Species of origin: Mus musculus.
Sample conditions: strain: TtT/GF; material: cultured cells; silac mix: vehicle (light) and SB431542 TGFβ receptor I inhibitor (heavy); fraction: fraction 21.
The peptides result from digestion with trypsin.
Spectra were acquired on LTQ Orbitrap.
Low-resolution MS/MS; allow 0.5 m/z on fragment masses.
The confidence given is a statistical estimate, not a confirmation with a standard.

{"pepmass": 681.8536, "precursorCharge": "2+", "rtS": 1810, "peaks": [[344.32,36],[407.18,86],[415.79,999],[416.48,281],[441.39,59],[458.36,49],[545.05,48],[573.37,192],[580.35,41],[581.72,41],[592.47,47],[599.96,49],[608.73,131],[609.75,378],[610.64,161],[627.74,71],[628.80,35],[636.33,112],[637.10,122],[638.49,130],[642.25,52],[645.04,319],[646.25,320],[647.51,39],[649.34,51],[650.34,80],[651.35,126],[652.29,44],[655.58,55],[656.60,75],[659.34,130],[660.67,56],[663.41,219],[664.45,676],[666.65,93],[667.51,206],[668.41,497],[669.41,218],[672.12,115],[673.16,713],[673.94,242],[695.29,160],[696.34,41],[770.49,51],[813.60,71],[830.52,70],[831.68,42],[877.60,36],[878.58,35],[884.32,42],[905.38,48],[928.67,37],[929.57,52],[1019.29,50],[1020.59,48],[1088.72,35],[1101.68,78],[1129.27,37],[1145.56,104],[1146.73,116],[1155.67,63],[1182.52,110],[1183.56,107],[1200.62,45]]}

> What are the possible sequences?
  SIGC(+57.02)DR(+6.02)PINYR(+6.02), 0.99

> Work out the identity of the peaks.
m/z 344.32: y2
m/z 458.36: y3
m/z 668.41: y5
m/z 830.52: y6
m/z 415.79: y6²⁺
m/z 638.49: y10²⁺
m/z 695.29: b6
m/z 905.38: b8
m/z 1019.29: b9
m/z 1182.52: b10
m/z 650.34: y5-H2O
m/z 651.35: y5-NH3
m/z 813.60: y6-NH3
m/z 1145.56: y9-NH3
m/z 673.16: p-H2O²⁺
m/z 652.29: y5-NH3+i
m/z 669.41: y5+i
m/z 696.34: b6+i
m/z 831.68: y6+i